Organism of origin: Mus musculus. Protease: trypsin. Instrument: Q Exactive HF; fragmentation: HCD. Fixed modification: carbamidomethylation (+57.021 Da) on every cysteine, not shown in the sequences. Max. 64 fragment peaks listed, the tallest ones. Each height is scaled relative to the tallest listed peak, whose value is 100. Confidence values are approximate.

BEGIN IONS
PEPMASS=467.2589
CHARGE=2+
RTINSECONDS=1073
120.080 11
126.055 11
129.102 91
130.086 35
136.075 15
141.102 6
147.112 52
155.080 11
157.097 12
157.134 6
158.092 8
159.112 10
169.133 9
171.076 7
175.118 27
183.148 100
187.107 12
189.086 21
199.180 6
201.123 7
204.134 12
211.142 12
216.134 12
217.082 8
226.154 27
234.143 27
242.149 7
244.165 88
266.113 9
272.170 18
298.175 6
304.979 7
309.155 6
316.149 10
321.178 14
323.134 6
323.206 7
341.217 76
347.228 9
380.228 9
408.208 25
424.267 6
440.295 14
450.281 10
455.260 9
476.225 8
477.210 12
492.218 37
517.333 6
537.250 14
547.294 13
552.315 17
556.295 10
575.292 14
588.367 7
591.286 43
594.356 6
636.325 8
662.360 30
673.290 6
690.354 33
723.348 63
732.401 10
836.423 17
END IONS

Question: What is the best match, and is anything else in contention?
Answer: QGPGPGVPPK 99%

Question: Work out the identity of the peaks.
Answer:
147.11 y1 +K
244.17 y2 +P
341.22 y3 +P
594.36 y6 +PGV
690.35 b8
129.10 y1-H2O
130.09 y1-NH3
226.15 y2-H2O
323.21 y3-H2O
266.11 b3-NH3
323.13 b4-NH3
476.23 b6-H2O
477.21 b6-NH3
575.29 b7-H2O
158.09 a2
662.36 a8
309.16 GPGP internal

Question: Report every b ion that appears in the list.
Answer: b8.

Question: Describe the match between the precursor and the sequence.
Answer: Since the calculated m/z is 467.2613, the error works out to -5.0 ppm.